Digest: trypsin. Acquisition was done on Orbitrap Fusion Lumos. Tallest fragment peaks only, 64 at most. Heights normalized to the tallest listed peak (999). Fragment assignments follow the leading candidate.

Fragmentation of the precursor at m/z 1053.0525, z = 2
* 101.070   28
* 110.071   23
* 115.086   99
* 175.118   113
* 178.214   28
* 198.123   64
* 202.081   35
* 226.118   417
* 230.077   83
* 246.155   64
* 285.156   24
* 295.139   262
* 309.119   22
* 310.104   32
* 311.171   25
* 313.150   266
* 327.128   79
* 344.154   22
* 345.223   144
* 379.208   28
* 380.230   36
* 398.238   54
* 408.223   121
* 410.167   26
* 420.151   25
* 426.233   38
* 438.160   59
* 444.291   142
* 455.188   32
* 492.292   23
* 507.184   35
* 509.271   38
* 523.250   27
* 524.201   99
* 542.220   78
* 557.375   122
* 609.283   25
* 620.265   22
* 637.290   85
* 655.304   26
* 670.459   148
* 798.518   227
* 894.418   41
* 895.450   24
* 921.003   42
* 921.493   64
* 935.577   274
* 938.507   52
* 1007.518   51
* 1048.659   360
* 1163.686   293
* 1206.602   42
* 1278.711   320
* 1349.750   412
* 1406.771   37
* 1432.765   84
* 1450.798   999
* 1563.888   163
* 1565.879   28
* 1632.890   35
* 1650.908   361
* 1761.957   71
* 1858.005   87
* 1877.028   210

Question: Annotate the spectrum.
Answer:
175.118  y1 +R
246.155  y2 +A
345.223  y3 +V
444.291  y4 +V
557.375  y5 +L
670.459  y6 +L
798.518  y7 +Q
935.577  y8 +H
1048.659  y9 +L
1163.686  y10 +D
1278.711  y11 +D
1349.750  y12 +A
1450.798  y13 +T
1563.888  y14 +I
1650.908  y15 +S
938.507  y17++ +PQ
230.077  b2 +ND
327.128  b3 +P
455.188  b4 +Q
542.220  b5 +S
655.304  b6 +I
1632.890  y15-H2O
1761.957  y16-NH3
1858.005  y17-H2O
309.119  b3-H2O
310.104  b3-NH3
438.160  b4-NH3
637.290  b6-H2O
202.081  a2
198.123  int. PQ-CO
226.118  int. PQ
295.139  int. PQS-H2O
313.150  int. PQS
379.208  int. LHQ
426.233  int. PQSI
492.292  int. LHQL
101.070  imm. Q
110.071  imm. H

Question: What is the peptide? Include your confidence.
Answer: NDPQSITADDLHQLLVVAR (prob. 99%)

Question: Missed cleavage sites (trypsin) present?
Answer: Missed sites: 0.

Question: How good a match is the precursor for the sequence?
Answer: A theoretical m/z of 1053.0529 puts the error at -0.4 ppm.